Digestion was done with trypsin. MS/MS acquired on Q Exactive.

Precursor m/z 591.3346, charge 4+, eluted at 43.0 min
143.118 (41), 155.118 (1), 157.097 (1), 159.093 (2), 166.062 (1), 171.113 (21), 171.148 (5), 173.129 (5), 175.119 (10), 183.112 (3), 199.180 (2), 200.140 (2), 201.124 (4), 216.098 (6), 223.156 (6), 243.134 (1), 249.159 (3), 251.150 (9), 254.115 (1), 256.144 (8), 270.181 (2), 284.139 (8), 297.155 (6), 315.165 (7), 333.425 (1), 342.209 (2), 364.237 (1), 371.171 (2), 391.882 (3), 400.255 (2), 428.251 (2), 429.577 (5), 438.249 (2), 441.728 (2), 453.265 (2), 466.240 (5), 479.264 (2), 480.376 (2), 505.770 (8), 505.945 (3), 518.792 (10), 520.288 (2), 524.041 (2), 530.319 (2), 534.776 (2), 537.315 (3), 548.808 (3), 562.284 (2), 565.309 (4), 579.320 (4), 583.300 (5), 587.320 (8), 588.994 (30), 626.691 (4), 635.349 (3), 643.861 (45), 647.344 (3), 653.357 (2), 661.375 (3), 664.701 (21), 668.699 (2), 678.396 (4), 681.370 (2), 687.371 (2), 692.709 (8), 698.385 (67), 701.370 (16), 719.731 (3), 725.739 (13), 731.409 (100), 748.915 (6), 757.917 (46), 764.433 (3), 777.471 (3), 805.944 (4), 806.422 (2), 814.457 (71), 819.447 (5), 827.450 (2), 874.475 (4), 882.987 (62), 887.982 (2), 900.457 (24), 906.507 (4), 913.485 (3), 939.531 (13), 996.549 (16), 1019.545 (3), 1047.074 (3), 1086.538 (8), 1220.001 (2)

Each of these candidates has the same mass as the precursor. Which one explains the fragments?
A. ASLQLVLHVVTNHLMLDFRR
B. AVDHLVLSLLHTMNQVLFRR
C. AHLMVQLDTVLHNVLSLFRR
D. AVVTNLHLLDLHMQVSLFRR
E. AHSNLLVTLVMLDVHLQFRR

D: AVVTNLHLLDLHMQVSLFRR. b and y ions matched in the spectrum: 5 for A, 5 for B, 3 for C, 23 for D and 3 for E.

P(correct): 99%
What each peak is: a2 143.118, b2 171.113, int. VT-28 173.129, y1 175.119, int. VT-18 183.112, int. VT 201.124, int. TN 216.098, int. LH-28 223.156, int. LH 251.150, b3 270.181, int. VTN-18 297.155, int. VTN 315.165, int. LHL 364.237, y9^3+ 391.882, int. VTNL 428.251, y10^3+ 429.577, y7^2+ 453.265, int. TNLH 466.240, int. HLLD 479.264, y8^2+ 518.792, y17^4+ 524.041, y18^4+ 548.808, y9^2+ 587.320, y14^3+ 588.994, y15^3+ 626.691, y10-17^2+ 635.349, y10^2+ 643.861, y5-17 661.375, y16^3+ 664.701, y17^3+ 698.385, y11^2+ 701.370, y18^3+ 731.409, y12-18^2+ 748.915, y12^2+ 757.917, y19^3+ 764.433, y6 777.471, y13-17^2+ 805.944, y13^2+ 814.457, y14-17^2+ 874.475, y14^2+ 882.987, y15^2+ 939.531, y16^2+ 996.549, y8-17 1019.545, y17^2+ 1047.074